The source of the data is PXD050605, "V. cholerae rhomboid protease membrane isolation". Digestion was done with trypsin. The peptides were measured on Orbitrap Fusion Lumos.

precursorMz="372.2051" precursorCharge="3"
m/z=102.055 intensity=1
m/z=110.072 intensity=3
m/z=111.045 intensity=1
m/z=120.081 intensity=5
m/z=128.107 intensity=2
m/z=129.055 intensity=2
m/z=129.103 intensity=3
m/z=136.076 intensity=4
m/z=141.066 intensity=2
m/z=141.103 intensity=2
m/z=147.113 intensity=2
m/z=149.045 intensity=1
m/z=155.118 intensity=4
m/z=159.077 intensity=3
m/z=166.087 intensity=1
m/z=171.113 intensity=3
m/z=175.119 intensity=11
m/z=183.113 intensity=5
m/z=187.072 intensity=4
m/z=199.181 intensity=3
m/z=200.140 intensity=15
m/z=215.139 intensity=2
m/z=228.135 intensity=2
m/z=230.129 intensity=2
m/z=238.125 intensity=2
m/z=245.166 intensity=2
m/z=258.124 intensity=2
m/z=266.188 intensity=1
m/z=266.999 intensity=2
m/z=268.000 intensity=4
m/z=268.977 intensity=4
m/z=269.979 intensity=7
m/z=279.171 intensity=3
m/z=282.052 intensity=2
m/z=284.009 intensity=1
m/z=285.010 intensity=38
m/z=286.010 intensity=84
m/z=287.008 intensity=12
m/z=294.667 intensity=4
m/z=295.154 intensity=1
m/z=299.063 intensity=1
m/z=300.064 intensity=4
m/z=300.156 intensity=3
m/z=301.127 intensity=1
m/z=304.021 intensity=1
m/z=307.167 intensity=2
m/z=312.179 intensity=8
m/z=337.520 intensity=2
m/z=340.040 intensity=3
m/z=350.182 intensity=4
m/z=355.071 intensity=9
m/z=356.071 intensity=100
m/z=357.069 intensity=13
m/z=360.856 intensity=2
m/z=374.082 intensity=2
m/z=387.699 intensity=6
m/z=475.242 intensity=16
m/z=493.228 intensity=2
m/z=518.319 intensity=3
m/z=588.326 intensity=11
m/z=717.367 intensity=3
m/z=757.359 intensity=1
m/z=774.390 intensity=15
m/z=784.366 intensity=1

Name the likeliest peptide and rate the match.
  NLIGEIYHR (99%)

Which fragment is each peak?
y3 = 475.242, a2 = 200.140, y6 = 774.390, y4 = 588.326, y1 = 175.119, y2 = 312.179, y6 2+ = 387.699, Y immonium = 136.076, y4 2+ = 294.667, y5-H2O 2+ = 350.182, internal IGE = 300.156, y5 = 717.367, H immonium = 110.072, b2 = 228.135, y3 2+ = 238.125, E immonium = 102.055, y2-NH3 = 295.154, y6-NH3 = 757.359

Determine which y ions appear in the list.
y1, y2, y3, y4, y5 and y6.

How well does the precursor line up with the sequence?
The error is +0.3 ppm relative to the theoretical m/z of 372.2050.

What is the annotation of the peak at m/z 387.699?
m/z 387.699 = y6 2+; the last 6 residues (GEIYHR), charge 2+.

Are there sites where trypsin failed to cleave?
It has none.